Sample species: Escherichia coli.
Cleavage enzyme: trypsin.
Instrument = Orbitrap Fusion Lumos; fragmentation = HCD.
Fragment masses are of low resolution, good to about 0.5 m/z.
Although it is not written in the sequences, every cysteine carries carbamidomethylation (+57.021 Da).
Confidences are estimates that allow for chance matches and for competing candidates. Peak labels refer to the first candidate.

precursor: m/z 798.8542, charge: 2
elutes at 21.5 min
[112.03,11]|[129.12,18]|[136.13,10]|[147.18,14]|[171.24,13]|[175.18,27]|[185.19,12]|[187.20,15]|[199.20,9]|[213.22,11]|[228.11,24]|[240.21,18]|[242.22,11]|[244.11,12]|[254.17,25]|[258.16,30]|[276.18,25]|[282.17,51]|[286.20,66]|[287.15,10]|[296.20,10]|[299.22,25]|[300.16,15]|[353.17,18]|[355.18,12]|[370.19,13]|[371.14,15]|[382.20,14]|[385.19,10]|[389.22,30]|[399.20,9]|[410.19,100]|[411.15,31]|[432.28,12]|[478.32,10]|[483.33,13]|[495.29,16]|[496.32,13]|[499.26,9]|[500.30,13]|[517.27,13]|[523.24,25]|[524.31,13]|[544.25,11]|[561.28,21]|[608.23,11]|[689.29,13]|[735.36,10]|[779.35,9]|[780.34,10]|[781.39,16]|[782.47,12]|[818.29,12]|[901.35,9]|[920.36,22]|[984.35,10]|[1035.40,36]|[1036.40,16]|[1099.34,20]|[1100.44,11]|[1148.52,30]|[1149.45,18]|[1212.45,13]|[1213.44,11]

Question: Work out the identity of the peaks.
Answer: y1 +R = 175.18, y2 +T = 276.18, y5 +NM[+15.9949]A = 608.23, y8 +CTD = 984.35, y9 +D = 1099.34, y10 +L = 1212.45, b2 +AD = 187.20, b3 +V = 286.20, b4 +V = 385.19, a3 or y2-H2O = 258.16, y9 isotope = 1100.44, y10 isotope = 1213.44

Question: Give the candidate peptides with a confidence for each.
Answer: {"ADVVLDCTDNM[+15.9949]ATR": "99%"}

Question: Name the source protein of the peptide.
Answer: Sulfur carrier protein ThiS adenylyltransferase (thiF, P30138), residues 119 to 132.

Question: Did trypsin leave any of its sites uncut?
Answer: No missed sites.

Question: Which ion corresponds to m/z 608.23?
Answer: The ion at m/z 608.23 is y5, corresponding to the last 5 residues (NMATR), charge 1+.